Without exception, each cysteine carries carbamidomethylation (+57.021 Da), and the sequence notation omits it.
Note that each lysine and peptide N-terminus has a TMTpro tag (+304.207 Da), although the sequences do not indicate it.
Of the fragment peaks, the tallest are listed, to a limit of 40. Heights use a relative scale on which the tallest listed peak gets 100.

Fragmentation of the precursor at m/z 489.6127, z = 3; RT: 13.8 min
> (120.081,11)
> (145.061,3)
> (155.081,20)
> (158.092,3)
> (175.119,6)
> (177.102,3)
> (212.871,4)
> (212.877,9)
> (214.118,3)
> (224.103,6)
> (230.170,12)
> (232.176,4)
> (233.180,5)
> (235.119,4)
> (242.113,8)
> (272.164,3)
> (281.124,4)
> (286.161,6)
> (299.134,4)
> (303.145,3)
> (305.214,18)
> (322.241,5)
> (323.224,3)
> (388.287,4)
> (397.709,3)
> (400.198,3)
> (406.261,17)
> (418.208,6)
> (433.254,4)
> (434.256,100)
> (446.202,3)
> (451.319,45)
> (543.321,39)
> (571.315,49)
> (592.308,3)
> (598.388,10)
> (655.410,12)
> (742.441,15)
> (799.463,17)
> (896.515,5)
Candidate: EHPGSGFK (0.99)
Modifications: only the fixed ones; Calculated mass: 1465.8175 Da; Share of listed intensity explained: 82%; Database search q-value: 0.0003; Measured neutral mass: 1465.816 Da; Order not shown by the fragments: none
Fragment matches:
> (120.081,11) <immonium F>
> (145.061,3) <GS internal>
> (155.081,20) <PG internal>
> (158.092,3) <n/a>
> (175.119,6) <n/a>
> (177.102,3) <n/a>
> (212.871,4) <n/a>
> (212.877,9) <n/a>
> (214.118,3) <n/a>
> (224.103,6) <PGS-H2O internal>
> (230.170,12) <n/a>
> (232.176,4) <n/a>
> (233.180,5) <n/a>
> (235.119,4) <HP internal>
> (242.113,8) <PGS internal>
> (272.164,3) <n/a>
> (281.124,4) <n/a>
> (286.161,6) <b2(2+)>
> (299.134,4) <PGSG internal>
> (303.145,3) <n/a>
> (305.214,18) <tag ion>
> (322.241,5) <n/a>
> (323.224,3) <n/a>
> (388.287,4) <n/a>
> (397.709,3) <b5-H2O(2+)>
> (400.198,3) <n/a>
> (406.261,17) <a1>
> (418.208,6) <n/a>
> (433.254,4) <n/a>
> (434.256,100) <b1>
> (446.202,3) <PGSGF internal>
> (451.319,45) <y1>
> (543.321,39) <a2>
> (571.315,49) <b2>
> (592.308,3) <n/a>
> (598.388,10) <y2>
> (655.410,12) <y3>
> (742.441,15) <y4>
> (799.463,17) <y5>
> (896.515,5) <y6>

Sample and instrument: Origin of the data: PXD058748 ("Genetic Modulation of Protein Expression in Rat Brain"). Species of origin: Rattus norvegicus. The sample: material: whole brain. The digest was prepared with trypsin. The spectra come from Orbitrap Fusion, and fragmentation was by HCD.